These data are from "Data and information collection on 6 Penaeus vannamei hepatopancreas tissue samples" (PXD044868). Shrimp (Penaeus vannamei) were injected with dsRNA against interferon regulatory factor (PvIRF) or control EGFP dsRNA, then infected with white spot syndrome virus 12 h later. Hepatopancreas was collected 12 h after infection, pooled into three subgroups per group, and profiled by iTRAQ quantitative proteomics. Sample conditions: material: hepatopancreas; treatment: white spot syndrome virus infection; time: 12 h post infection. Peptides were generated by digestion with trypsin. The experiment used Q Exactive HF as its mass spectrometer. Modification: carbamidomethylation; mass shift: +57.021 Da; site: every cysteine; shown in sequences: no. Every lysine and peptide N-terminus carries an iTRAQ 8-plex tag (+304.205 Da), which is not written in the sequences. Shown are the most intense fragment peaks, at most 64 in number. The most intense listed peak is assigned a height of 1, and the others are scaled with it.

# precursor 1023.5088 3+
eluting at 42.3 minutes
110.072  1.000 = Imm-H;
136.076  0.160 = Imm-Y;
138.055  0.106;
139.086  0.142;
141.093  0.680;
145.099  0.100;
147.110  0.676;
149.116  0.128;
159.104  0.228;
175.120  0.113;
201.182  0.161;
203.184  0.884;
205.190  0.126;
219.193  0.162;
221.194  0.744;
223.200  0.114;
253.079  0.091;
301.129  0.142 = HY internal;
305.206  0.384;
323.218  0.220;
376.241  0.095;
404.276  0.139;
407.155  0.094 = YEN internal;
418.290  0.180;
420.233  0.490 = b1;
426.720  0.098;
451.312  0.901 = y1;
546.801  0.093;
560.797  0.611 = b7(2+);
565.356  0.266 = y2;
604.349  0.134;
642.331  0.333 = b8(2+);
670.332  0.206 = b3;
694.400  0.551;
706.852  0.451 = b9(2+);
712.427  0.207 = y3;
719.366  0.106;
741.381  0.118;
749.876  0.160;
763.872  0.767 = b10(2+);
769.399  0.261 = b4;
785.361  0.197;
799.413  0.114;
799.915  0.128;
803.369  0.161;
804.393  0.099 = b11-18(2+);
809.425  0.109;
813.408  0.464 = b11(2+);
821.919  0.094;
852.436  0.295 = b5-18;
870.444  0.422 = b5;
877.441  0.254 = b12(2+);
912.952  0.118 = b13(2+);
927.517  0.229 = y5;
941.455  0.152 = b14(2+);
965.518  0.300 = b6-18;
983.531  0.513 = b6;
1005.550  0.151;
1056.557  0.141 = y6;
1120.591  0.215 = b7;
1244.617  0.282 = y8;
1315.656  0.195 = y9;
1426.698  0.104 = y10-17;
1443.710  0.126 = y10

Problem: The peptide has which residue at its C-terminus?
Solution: The residue is lysine (K).

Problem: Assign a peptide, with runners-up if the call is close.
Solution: DSYVTIHYENVQAGMESQFNK (firm, 99%)